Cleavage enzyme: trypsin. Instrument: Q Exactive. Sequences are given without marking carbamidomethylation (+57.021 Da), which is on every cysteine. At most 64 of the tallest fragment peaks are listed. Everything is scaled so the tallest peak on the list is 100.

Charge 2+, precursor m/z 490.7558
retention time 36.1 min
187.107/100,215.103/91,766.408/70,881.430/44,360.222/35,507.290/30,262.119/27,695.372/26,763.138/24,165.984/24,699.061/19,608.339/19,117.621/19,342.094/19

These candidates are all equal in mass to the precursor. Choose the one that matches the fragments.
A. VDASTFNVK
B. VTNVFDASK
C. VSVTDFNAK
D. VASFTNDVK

Selected: A, VDASTFNVK. Ion types: b and y; matched: 7 for A, 1 for B, 2 for C and 1 for D.

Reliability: secure, 99%
Peak labels:
187.107: a2
215.103: b2
262.119: internal-FN
360.222: y3
507.290: y4
608.339: y5
695.372: y6
766.408: y7
881.430: y8